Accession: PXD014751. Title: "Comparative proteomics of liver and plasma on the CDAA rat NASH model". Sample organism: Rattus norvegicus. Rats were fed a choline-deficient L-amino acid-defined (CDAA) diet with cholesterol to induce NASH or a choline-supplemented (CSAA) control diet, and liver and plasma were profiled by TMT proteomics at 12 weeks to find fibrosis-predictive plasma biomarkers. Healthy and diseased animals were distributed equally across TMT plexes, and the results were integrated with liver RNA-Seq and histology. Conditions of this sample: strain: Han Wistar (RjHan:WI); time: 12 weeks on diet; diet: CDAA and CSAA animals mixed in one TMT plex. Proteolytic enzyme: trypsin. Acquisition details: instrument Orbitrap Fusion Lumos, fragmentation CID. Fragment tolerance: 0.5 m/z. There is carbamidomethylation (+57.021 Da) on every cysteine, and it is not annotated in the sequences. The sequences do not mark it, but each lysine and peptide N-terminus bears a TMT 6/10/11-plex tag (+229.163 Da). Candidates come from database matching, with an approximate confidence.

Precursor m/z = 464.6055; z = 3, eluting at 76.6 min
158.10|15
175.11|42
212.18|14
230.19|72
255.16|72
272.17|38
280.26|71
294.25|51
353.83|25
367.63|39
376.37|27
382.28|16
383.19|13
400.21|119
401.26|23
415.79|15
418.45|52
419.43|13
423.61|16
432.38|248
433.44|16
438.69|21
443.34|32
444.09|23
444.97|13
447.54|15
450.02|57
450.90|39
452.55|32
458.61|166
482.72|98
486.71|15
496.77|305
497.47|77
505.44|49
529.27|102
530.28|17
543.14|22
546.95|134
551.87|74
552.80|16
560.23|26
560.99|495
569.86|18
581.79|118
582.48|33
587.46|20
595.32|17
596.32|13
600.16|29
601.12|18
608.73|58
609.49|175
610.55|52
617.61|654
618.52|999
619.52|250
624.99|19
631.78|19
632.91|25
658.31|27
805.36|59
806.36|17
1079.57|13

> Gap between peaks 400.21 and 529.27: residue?
The gap equals 129.06 and corresponds to glutamate (E), which has a residue mass of 129.04.

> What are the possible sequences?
{"KFEEQPR": 0.99}

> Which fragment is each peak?
175.11 y1, 255.16 y2-NH3, 272.17 y2, 294.25 b1++, 400.21 y3, 401.26 y3 M+1, 432.38 b3++, 458.61 precursor-H2O+++, 496.77 b4++, 529.27 y4, 530.28 y4 M+1, 551.87 b5-H2O++, 560.99 b5++, 609.49 b6++, 658.31 y5, 805.36 y6, 806.36 y6 M+1

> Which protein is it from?
Serum paraoxonase/lactonase 3 (Pon3, Q68FP2), residues 144 to 150.